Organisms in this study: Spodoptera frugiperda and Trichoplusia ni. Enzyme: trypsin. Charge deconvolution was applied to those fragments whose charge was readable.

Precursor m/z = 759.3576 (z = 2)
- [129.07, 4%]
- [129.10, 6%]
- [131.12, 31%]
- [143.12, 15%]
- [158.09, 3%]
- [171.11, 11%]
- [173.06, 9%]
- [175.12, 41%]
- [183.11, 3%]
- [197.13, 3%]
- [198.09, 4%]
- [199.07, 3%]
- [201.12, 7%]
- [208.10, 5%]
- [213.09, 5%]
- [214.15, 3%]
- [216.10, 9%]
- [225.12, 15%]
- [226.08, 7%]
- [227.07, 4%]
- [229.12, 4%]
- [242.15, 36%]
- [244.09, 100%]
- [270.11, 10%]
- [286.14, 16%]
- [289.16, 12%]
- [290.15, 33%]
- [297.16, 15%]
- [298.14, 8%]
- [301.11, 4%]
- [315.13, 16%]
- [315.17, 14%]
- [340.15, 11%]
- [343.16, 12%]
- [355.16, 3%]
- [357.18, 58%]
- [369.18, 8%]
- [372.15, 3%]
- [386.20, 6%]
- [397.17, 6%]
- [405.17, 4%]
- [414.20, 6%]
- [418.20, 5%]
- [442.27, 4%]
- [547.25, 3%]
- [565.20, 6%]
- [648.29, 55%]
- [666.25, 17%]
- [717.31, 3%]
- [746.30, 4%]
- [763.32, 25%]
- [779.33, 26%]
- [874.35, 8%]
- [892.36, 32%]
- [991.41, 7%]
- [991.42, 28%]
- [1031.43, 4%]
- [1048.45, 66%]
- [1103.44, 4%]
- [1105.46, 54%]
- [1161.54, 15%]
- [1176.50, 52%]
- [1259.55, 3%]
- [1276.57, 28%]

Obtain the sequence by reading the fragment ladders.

The precursor ion (m/z 759.3576, charge 2+) has a neutral mass of 1516.701 Da.

y series, read from the C-terminus, beginning at water plus a proton (19.018):
y1 175.12: +156.10 = R
y2 289.16: +114.04 = N
y3 418.20: +129.04 = E
y4 547.25: +129.05 = E
y5 648.29: +101.04 = T
y6 763.32: +115.03 = a gap consistent with D
y7 892.36: +129.04 = E
y(n) 1048.45: +156.09 = tentatively R, or G + V, order unknown
y(n) 1161.54: +113.09 = L/I
y(n) 1276.57: +115.03 = D
Last y ion to MH+: 241.14 = tentatively L/I + Q, order unknown

Here is the b series, read from the N-terminus and starting from a proton (1.007):
b2 242.15: +241.14 = tentatively L/I + Q, order unknown
b3 357.18: +115.03 = D

Sequence with mass gaps: <241.14>DL<156.09>E<115.03>TEENR. L is written for L/I.

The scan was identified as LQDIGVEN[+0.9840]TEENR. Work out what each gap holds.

Gap 241.14 -> LQ (241.143)
Gap 156.09 -> GV (156.090)
Gap 115.03 -> N[+0.9840] (115.027)
The whole peptide comes to 1516.701 Da, against 1516.701 measured.

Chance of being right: 99%
Ion assignments: y1 = 175.12; y2 = 289.16; y3 = 418.20; y4 = 547.25; y5 = 648.29; y6 = 763.32; y7 = 892.36; y9 = 1048.45; y10 = 1161.54; y11 = 1276.57; b2 = 242.15; b3 = 357.18; y1-NH3 = 158.09; y6-NH3 = 746.30; y7-H2O = 874.35; y9-NH3 = 1031.43; y11-NH3 = 1259.55; b2-NH3 = 225.12; b3-NH3 = 340.15; a2 = 214.15; int IG-CO = 143.12; int IG = 171.11; int DI-CO = 201.12; int QD-CO = 216.10; int DI = 229.12; int QD = 244.09; int QDIG = 414.20